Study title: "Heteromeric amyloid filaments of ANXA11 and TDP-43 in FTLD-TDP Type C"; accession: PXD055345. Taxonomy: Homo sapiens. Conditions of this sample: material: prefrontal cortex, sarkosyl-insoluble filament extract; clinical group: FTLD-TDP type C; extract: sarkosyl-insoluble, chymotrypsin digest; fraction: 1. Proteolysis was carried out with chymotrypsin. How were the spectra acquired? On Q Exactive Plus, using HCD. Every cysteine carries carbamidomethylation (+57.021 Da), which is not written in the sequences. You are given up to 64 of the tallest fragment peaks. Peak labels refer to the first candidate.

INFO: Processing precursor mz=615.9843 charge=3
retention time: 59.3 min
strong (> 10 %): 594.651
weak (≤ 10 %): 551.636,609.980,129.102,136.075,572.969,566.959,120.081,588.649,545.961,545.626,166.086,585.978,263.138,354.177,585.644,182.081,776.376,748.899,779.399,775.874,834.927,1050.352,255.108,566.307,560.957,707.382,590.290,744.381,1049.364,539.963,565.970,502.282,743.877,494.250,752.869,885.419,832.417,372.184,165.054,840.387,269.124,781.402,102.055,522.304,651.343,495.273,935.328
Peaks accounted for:
y(1): 166.086
y(4): 522.304
y(5): 651.343
y(6): 779.399
y(8)^2: 495.273
y(13)^2: 707.382
y(15)^3: 572.969
b(2)-17: 269.124
b(14)-17^2: 775.874
b(15)-17^2: 832.417
a(1): 102.055
p-64^3: 594.651
p-18^3: 609.980
F immonium: 120.081
b(14)-17^2 iso1: 776.376
Candidates, best first:
  ERM[Oxidation]GRGPGPLQERSLF	90%
PTMs: oxidation on M3; Elemental formula: C78H128N26O24S; Precursor error: -0.3 ppm; Share of listed intensity explained: 63%; Bonds covered: 7 of 15; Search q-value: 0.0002; Source protein: Matrin-3 (MATR3, P43243); Protein positions: 251-266; Taxon: Homo sapiens; Measured neutral mass: 1844.931 Da